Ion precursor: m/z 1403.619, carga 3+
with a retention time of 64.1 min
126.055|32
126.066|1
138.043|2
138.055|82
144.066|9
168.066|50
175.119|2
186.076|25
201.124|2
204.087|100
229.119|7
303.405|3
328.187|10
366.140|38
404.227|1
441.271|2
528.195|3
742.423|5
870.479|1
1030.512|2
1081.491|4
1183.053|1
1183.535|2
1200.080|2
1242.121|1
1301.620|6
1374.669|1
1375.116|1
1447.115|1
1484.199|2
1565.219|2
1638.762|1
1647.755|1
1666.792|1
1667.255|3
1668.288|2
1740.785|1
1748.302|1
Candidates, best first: {"DLVIPGWN[+1809.6661]SSYHC[+57.0215]QPQITQR": "90%"}
PTMs: an N-glycan of composition HexNAc5Hex4Fuc1 on N8 and carbamidomethylation on C13
Formula: C175H274N36O81S
Calculated monoisotopic mass: 4207.8149 Da
Bond coverage: 8 of 19
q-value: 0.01
Protein match: Scavenger receptor cysteine-rich domain-containing protein DMBT1 (Dmbt1, Q60997)
Taxon: Mus musculus
Residues the ladder does not order: D1-L2, P5-H12, P15-I17, T18-Q19
Assigned peaks: HexNAc fragment at 138.055, HexNAc fragment at 144.066, HexNAc-2H2O at 168.066, y1 at 175.119, HexNAc-H2O at 186.076, a2 at 201.124, HexNAc at 204.087, b2 at 229.119, b3 at 328.187, HexHexNAc at 366.140, y3 at 404.227, b4 at 441.271, Hex2HexNAc at 528.195, y6 at 742.423, y7 at 870.479, y8 at 1030.512, Y0^2+ at 1200.080, Y1^2+ at 1301.620, Y3^2+ at 1484.199, Y4^2+ at 1565.219

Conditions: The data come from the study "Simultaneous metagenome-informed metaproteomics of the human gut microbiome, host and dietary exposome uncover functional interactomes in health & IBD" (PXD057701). Organisms in this study: Homo sapiens and Mus musculus. The peptides result from digestion with trypsin. Which fragmentation method? HCD.